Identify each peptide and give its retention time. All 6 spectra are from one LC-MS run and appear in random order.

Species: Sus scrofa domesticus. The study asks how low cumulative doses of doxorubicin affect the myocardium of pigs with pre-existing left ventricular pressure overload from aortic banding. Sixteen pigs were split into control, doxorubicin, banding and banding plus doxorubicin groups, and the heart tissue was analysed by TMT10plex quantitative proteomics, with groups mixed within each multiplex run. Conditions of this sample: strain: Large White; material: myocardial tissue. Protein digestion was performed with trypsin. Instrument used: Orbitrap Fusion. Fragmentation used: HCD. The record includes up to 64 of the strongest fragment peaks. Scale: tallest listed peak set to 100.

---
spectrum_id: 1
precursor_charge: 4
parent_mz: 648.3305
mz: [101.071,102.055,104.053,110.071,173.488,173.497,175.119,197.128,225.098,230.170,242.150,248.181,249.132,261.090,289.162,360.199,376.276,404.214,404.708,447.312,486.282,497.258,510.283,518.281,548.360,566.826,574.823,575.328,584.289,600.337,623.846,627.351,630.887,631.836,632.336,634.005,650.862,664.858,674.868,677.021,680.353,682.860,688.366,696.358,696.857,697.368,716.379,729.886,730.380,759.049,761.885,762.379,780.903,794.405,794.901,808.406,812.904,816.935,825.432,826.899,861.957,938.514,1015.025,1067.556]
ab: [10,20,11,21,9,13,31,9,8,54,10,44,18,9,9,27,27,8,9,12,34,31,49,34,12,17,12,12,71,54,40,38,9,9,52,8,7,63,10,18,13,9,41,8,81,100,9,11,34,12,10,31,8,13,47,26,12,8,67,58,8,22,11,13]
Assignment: (tmt)-K(tmt)M(ox)EGDLN(deam)EMEIQLSHANR
Estimated probability: 98%
Other possibilities: none close
Explained peaks: 101.071 -> imm Q, 102.055 -> imm E, 104.053 -> imm M, 110.071 -> imm H, 175.119 -> y1, 225.098 -> internal SH, 230.170 -> cleaved tag, 242.150 -> internal IQ, 249.132 -> y4++, 261.090 -> internal EM, 289.162 -> y2, 360.199 -> y3, 404.214 -> y7-H2O++, 404.708 -> y7-NH3++, 497.258 -> y4, 518.281 -> b5++, 574.823 -> b6++, 575.328 -> b6++ M+1, 584.289 -> y5, 632.336 -> b7++, 680.353 -> y6-NH3, 696.857 -> b8++, 697.368 -> y6, 762.379 -> b9++, 808.406 -> y7-NH3, 825.432 -> y7, 826.899 -> b10++, 938.514 -> y8, 1067.556 -> y9
RT (min): 65.0

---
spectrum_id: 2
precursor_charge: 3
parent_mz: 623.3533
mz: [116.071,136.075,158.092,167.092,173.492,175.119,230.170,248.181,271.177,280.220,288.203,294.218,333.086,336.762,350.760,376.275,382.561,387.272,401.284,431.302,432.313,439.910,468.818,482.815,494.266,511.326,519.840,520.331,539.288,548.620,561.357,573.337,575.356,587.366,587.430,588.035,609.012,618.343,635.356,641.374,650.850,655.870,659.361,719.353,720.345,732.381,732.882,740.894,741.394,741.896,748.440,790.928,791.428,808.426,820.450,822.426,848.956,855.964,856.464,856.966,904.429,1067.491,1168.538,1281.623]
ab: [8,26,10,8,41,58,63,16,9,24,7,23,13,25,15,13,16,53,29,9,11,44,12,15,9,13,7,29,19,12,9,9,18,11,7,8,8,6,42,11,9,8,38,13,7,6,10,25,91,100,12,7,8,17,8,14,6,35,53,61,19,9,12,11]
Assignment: (tmt)-K(tmt)ITYGQC(cam)GDVLR
Estimated probability: 99%
Other possibilities: none close
Explained peaks: 136.075 -> imm Y, 158.092 -> y1-NH3, 175.119 -> y1, 230.170 -> cleaved tag, 271.177 -> y2-NH3, 288.203 -> y2, 294.218 -> b1++, 333.086 -> internal C(cam)GD, 350.760 -> b2++, 387.272 -> y3, 401.284 -> b3++, 482.815 -> b4++, 511.326 -> b5++, 575.356 -> b6++, 587.430 -> b1, 719.353 -> y6, 732.882 -> b9-NH3++, 741.394 -> b9++, 741.896 -> b9++ M+1, 790.928 -> b10++, 791.428 -> b10++ M+1, 904.429 -> y8, 1067.491 -> y9, 1168.538 -> y10, 1281.623 -> y11
RT (min): 59.9

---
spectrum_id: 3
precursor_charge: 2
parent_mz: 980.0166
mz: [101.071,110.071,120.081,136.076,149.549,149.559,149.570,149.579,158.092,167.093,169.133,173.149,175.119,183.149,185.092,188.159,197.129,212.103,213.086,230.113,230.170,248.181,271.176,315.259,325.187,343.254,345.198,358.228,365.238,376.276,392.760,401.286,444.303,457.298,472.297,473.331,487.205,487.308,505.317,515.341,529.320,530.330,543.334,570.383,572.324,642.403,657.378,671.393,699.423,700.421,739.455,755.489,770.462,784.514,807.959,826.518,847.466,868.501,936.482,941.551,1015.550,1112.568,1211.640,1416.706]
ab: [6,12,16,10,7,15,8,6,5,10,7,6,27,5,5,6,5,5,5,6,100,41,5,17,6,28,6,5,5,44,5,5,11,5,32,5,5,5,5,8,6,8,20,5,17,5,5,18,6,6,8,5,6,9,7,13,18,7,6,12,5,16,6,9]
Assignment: (tmt)-LEAPVEEDVW(diox)EILR
Estimated probability: 90%
Other possibilities: none close
Explained peaks: 158.092 -> y1-NH3, 175.119 -> y1, 230.170 -> cleaved tag, 271.176 -> y2-NH3, 315.259 -> a1, 343.254 -> b1, 401.286 -> y3, 444.303 -> a2, 472.297 -> b2, 515.341 -> a3, 530.330 -> y4, 543.334 -> b3, 739.455 -> b5, 847.466 -> y6, 868.501 -> b6, 1112.568 -> b8, 1211.640 -> b9, 1416.706 -> y11
RT (min): 221.7

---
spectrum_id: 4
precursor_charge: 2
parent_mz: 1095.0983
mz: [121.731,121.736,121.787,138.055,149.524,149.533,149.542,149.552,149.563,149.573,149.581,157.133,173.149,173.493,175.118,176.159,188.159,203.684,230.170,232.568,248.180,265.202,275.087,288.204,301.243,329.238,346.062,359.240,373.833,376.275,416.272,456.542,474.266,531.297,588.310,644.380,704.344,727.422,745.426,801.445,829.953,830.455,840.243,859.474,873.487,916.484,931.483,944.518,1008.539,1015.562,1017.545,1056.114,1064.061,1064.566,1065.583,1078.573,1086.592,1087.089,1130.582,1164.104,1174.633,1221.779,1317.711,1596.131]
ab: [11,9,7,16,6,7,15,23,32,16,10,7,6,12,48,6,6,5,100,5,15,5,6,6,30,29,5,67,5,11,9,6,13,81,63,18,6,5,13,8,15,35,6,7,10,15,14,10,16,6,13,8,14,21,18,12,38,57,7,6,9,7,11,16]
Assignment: (tmt)-VSDLTQAANK(tmt)N(deam)NDALR
Estimated probability: 90%
Other possibilities: (tmt)-VSDLTQAAN(deam)K(tmt)NNDALR (5%)
Explained peaks under the best match: 175.118 -> y1, 230.170 -> cleaved tag, 288.204 -> y2, 301.243 -> a1, 329.238 -> b1, 359.240 -> y3, 416.272 -> b2, 474.266 -> y4, 531.297 -> b3, 588.310 -> y5, 644.380 -> b4, 727.422 -> b5-H2O, 745.426 -> b5, 801.445 -> b11++, 829.953 -> y13++, 873.487 -> b6, 944.518 -> b7, 1015.562 -> b8, 1086.592 -> precursor-NH3++, 1087.089 -> precursor-NH3++ M+1, 1174.633 -> y8
RT (min): 77.4

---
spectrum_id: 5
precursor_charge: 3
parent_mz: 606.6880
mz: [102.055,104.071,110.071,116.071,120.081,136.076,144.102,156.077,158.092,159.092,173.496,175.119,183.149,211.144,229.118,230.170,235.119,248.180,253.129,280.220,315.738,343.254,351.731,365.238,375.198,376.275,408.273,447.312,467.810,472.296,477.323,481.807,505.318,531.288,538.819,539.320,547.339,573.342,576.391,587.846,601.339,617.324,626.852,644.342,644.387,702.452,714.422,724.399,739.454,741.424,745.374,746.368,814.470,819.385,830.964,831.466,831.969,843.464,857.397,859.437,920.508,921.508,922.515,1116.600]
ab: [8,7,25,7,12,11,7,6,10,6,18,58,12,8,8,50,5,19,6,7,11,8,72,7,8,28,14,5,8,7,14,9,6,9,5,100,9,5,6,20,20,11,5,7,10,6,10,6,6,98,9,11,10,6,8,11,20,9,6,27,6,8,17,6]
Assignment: (tmt)-K(tmt)DLFDPIIQDR
Estimated probability: 99%
Other possibilities: none close
Explained peaks: 120.081 -> imm F, 158.092 -> y1-NH3, 175.119 -> y1, 183.149 -> internal PI-CO, 211.144 -> internal PI, 229.118 -> internal DL, 230.170 -> cleaved tag, 351.731 -> b2++, 408.273 -> b3++, 481.807 -> b4++, 531.288 -> y4, 539.320 -> b5++, 587.846 -> b6++, 644.387 -> b7++, 702.452 -> b2, 724.399 -> y6-NH3, 741.424 -> y6, 1116.600 -> y9
RT (min): 130.3

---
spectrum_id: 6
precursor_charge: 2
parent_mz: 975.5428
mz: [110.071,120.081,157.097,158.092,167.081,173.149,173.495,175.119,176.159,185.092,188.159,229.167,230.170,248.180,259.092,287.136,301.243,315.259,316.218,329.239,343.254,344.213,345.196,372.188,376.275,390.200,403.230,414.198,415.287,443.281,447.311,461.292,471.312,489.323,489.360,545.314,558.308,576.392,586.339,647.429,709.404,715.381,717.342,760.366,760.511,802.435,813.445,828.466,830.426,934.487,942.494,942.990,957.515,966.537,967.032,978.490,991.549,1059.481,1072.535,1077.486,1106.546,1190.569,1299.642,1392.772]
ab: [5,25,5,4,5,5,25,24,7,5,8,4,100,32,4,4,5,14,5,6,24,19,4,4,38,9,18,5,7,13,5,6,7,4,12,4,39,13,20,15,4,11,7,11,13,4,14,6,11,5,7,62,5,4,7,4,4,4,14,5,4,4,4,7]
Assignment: (tmt)-NVN(deam)SDTESILASLK(tmt)
Estimated probability: 99%
Other possibilities: none close
Explained peaks: 230.170 -> cleaved tag, 316.218 -> a1, 344.213 -> b1, 376.275 -> y1, 415.287 -> a2, 443.281 -> b2, 489.360 -> y2, 558.308 -> b3, 576.392 -> y3, 647.429 -> y4, 760.366 -> b5, 760.511 -> y5, 966.537 -> precursor-H2O++, 967.032 -> precursor-NH3++, 1059.481 -> b8-H2O, 1077.486 -> b8, 1190.569 -> b9, 1392.772 -> y11
RT (min): 183.0